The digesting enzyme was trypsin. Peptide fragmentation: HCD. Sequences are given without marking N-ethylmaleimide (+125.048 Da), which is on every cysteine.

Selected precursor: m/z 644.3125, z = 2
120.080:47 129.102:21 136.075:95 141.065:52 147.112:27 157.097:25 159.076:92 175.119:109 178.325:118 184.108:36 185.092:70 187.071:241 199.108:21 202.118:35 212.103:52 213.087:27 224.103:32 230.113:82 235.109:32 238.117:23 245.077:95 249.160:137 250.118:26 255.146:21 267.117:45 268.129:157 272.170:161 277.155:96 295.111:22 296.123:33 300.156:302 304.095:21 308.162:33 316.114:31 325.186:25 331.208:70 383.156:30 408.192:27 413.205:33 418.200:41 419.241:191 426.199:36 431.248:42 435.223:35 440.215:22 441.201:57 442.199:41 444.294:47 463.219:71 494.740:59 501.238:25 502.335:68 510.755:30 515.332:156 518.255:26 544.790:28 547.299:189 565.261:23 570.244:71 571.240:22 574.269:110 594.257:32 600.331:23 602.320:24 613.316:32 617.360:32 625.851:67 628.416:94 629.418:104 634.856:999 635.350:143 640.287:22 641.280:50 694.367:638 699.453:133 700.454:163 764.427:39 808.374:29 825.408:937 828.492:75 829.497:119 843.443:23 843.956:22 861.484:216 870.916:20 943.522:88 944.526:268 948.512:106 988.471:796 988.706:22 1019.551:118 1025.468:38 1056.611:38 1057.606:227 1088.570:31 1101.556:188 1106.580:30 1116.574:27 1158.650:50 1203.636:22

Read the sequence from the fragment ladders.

Precursor neutral mass is 1286.610 Da (m/z 644.3125, charge state 2+).

Reading the y ions from the C-terminus, with water plus a proton (19.018) as the start:
y1 175.119: +156.101 = R
y2 272.170: +97.051 = P
y3 419.241: +147.071 = F
y4 547.299: +128.058 = Q
y5 694.367: +147.068 = F
y6 825.408: +131.041 = M
y7 988.471: +163.063 = Y
y8 1101.556: +113.085 = L/I
Last y ion to MH+: 186.06 = possibly W, or A + D, or E + G (order not shown)

b ions in order from the N-terminus, measured from a proton (1.007):
b(n) 187.071: +186.064 = possibly W, or A + D, or E + G (order not shown)
b(n) 300.156: +113.085 = L/I
b(n) 463.219: +163.063 = Y
b(n) 594.257: +131.038 = M

So far the sequence reads (186.064 Da)LYMFQFPR, with masses in place of the unread parts. L = Leu or Ile.

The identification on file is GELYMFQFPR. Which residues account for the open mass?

186.064 = GE (calculated 186.064)
Calculated mass 1286.612 Da; observed 1286.610 Da.

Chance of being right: 99%
Identified fragments:
y6	825.408
y7	988.471
y5	694.367
b3	300.156
b2	187.071
y3	419.241
y4	547.299
y8	1101.556
y2	272.170
internal LY-28	249.160
y1	175.119
internal LY	277.155
imm. Y	136.075
a2	159.076
b4	463.219
y7(2+)	494.740
imm. F	120.080
internal YM-28	267.117
a4	435.223
y6(2+)	413.205
b5	594.257
y6-17	808.374
internal LYM	408.192
internal YM	295.111
y2-17	255.146
Looks chimeric with: QTIDEAIALGVR (2+), giving b2 230.113, y3 331.208, y4 444.294, y5 515.332, y6 628.416, y7 699.453, y8 828.492, y9 943.522, y10 1056.611